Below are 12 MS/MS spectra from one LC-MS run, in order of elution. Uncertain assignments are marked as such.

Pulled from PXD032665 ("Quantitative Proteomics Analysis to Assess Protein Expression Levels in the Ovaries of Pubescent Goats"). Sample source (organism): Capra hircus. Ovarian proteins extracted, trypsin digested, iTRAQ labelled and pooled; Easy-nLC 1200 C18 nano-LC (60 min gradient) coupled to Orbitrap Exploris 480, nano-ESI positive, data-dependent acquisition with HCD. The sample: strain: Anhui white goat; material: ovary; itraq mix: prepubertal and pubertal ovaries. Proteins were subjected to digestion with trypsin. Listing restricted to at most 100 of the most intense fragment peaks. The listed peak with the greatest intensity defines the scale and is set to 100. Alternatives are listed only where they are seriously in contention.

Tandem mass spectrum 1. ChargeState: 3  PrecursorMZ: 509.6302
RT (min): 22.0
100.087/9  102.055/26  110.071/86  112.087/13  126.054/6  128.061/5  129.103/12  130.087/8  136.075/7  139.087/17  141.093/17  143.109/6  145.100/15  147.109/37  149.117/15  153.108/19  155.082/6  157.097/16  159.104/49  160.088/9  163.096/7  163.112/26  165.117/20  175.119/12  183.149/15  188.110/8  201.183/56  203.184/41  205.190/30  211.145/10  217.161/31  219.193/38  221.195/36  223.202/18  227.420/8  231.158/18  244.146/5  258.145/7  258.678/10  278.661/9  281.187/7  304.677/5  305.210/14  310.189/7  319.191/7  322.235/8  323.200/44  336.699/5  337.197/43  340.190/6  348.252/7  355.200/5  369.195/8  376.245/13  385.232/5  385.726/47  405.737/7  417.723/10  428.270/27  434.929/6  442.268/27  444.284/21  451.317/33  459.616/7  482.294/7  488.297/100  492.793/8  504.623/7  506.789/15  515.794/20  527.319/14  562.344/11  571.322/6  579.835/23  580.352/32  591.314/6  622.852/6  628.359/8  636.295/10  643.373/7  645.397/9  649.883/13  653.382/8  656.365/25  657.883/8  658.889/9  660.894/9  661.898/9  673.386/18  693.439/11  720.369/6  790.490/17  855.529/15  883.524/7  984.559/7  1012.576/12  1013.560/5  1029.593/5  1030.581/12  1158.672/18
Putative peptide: (itraq8)-RM(ox)EPLEK(itraq8)
How sure: probable, 85%
Not ruled out: another sequence or form (outside chance, 15%)
Elemental formula: C52[13C]14H115N17[15N]2O19S; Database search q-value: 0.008
Labelled peaks: 451.317 y1, 580.352 y2, 693.439 y3, 790.490 y4, 231.158 b1(2+), 304.677 b2(2+), 369.195 b3(2+), 417.723 b4(2+), 562.344 y2-18, 591.314 b2-17, 673.386 b3-64, 720.369 b3-17, 883.524 b5-64, 488.297 p-64(3+), 102.055 immonium E, 112.087 immonium R-17, 305.210 whole tag

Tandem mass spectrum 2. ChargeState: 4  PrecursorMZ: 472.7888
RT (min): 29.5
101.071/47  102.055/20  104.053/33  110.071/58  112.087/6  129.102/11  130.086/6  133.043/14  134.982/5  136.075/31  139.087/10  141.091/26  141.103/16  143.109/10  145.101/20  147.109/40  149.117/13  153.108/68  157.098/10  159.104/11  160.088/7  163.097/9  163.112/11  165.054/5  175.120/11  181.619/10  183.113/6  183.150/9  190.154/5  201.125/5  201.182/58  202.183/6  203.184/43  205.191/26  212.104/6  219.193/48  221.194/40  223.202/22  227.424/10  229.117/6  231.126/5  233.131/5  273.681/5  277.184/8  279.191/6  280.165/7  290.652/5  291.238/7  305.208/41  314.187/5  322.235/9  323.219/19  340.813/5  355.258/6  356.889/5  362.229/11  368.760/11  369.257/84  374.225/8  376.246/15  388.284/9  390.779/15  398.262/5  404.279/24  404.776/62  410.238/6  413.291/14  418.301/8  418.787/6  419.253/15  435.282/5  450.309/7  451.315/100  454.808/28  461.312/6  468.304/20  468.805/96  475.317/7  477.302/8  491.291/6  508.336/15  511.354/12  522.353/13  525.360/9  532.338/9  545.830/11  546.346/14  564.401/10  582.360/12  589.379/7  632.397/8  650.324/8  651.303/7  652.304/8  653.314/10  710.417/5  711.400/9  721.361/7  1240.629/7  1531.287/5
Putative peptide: (itraq8)-K(itraq8)AQIQEMK(itraq8)
How sure: probable, 90%
Elemental formula: C62[13C]21H146N21[15N]3O22S; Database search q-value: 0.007
Labelled peaks: 451.315 y1, 582.360 y2, 711.400 y3, 369.257 b1(2+), 404.776 b2(2+), 468.805 b3(2+), 589.379 b5(2+), 710.417 b7-18(2+), 101.071 immonium Q, 102.055 immonium E, 104.053 immonium M

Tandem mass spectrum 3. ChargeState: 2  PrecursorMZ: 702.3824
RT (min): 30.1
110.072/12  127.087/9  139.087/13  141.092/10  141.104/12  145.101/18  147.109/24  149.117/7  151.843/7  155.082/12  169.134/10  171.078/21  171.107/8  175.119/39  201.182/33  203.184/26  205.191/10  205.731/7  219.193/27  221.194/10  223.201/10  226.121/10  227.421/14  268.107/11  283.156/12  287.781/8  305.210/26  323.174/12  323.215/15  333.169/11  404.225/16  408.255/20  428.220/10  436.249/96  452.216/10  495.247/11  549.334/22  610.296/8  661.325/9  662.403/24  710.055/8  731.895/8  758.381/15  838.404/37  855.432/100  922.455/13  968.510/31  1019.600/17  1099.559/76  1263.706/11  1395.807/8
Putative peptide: (itraq8)-MIPPQEASAR
How sure: probable, 90%
Elemental formula: C53[13C]7H102N17[15N]O18S; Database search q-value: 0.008
Labelled peaks: 175.119 y1, 404.225 y4, 661.325 y6, 758.381 y7, 855.432 y8, 428.220 y8(2+), 968.510 y9, 436.249 b1, 549.334 b2, 838.404 y8-17, 408.255 a1, 452.216 internal PPQE, 305.210 whole tag

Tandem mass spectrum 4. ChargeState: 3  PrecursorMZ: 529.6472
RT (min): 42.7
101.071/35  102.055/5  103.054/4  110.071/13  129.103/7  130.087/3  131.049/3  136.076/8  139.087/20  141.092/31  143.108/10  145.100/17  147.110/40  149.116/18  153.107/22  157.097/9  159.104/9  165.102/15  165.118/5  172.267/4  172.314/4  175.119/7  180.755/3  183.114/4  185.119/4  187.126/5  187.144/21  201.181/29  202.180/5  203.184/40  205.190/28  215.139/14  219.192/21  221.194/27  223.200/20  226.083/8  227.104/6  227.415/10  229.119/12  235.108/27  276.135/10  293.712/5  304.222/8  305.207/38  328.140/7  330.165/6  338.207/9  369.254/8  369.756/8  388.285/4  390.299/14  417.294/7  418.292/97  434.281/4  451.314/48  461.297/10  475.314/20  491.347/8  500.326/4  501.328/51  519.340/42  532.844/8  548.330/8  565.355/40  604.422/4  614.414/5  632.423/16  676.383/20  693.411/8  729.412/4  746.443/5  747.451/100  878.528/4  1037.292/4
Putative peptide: (itraq8)-LTLDFQNK(itraq8)
How sure: secure, 98%
Elemental formula: C58[13C]14H119N17[15N]2O20; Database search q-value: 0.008
Labelled peaks: 451.314 y1, 565.355 y2, 693.411 y3, 418.292 b1, 519.340 b2, 632.423 b3, 747.451 b4, 548.330 y2-17, 676.383 y3-17, 501.328 b2-18, 614.414 b3-18, 390.299 a1, 491.347 a2, 604.422 a3, 330.165 internal TLD, 101.071 immonium Q, 305.207 whole tag

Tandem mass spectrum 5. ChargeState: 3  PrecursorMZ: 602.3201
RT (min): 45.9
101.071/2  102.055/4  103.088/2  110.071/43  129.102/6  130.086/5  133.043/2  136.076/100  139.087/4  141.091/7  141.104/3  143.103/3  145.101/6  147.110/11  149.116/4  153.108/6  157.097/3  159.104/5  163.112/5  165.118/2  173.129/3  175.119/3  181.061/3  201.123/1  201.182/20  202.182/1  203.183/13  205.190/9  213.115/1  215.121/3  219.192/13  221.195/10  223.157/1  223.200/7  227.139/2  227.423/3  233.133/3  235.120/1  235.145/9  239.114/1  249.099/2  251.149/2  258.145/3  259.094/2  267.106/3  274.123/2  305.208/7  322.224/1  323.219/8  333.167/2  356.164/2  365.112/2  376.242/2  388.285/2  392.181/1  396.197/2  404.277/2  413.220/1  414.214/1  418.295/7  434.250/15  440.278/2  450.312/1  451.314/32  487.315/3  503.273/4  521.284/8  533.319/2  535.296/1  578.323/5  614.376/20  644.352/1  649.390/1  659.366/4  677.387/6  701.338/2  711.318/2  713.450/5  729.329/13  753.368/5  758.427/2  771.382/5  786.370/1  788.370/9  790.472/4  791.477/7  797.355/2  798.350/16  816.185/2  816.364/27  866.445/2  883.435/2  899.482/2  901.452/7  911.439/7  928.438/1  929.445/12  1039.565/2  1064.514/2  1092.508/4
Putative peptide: unassigned

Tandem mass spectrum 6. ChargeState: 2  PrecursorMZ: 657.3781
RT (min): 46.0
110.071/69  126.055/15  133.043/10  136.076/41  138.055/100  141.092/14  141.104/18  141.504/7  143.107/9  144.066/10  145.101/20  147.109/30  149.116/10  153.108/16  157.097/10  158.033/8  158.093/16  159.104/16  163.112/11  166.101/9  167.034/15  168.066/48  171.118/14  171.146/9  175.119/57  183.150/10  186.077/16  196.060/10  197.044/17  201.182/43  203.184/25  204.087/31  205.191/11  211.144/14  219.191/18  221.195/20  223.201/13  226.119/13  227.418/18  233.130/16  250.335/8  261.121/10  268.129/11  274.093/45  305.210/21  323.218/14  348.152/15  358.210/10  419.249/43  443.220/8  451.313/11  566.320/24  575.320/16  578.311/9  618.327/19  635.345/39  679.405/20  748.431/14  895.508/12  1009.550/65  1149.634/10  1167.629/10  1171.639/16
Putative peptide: (itraq8)-NFLPYSLR
How sure: uncertain, 45%
Not ruled out: another sequence or form (uncertain, 55%)
Labelled peaks: 175.119 y1, 635.345 y5, 748.431 y6, 895.508 y7, 419.249 b1, 566.320 b2, 679.405 b3, 158.093 y1-17, 358.210 y3-17, 618.327 y5-17, 348.152 internal PYS, 136.076 immonium Y, 305.210 whole tag

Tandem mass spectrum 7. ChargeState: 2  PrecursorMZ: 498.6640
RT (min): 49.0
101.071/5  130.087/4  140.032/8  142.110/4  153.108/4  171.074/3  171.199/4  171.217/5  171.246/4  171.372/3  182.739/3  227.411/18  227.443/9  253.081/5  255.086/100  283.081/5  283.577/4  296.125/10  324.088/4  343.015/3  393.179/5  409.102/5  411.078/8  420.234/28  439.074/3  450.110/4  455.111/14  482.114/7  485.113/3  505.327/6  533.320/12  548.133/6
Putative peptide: unassigned

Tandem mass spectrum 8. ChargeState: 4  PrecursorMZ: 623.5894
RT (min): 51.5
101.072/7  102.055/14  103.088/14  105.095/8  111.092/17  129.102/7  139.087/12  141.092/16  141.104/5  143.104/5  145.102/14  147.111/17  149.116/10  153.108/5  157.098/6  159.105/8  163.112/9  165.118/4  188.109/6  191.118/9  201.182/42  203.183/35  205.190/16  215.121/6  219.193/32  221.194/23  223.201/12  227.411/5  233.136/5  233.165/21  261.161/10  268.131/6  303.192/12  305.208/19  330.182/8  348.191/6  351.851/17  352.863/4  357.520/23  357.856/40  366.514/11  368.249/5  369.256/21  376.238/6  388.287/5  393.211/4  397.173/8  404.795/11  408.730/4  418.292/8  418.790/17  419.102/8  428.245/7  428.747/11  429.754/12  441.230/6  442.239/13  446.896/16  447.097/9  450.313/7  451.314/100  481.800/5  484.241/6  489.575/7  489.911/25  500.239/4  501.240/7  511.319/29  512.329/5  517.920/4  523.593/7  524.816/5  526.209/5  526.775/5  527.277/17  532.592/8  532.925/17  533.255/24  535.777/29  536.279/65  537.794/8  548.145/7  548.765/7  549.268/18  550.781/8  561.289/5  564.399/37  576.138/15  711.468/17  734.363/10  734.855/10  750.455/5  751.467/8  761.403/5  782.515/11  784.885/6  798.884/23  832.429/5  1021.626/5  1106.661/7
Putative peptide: not identified

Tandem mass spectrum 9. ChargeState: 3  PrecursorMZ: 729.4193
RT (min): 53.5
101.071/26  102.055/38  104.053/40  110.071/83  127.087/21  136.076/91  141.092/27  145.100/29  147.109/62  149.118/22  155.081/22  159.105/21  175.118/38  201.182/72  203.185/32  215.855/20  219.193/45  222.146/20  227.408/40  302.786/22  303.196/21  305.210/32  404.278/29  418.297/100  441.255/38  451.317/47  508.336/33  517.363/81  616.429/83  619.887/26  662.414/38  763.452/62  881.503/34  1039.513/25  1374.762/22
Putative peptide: no peptide assigned

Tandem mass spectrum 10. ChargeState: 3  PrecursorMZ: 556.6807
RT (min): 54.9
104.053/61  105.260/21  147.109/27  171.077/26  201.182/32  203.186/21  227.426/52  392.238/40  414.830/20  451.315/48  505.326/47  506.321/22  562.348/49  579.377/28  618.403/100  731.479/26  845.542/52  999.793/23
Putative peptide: (itraq8)-SLLLNMLQK(itraq8)
How sure: probable, 95%
Elemental formula: C61[13C]14H134N18[15N]2O19S; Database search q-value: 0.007
Labelled peaks: 451.315 y1, 579.377 y2, 392.238 b1, 505.326 b2, 618.403 b3, 731.479 b4, 845.542 b5, 562.348 y2-17, 104.053 immonium M

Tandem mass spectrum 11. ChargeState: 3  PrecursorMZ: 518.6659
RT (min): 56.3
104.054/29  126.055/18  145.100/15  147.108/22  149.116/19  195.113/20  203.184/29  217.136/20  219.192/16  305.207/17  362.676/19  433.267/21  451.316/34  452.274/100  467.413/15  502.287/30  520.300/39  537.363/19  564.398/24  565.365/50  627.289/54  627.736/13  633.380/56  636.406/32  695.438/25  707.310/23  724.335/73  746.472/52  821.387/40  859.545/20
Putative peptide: (itraq8)-GASLLLMLK(itraq8)
How sure: secure, 98%
Elemental formula: C57[13C]14H128N16[15N]2O17S; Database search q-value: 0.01
Labelled peaks: 451.316 y1, 564.398 y2, 695.438 y3, 433.267 b2, 520.300 b3, 633.380 b4, 746.472 b5, 859.545 b6, 502.287 b3-18, 104.054 immonium M

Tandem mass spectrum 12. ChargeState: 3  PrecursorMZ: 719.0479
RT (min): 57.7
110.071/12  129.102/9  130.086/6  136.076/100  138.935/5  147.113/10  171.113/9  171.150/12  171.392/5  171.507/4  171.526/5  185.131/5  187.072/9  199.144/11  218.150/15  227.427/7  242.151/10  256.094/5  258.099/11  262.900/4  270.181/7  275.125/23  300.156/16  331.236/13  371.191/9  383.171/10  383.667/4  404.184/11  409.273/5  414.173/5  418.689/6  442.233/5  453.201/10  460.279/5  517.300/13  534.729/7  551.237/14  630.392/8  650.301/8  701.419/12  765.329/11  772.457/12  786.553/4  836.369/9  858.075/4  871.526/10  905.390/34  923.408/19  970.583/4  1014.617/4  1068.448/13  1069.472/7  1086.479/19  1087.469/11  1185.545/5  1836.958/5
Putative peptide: no peptide assigned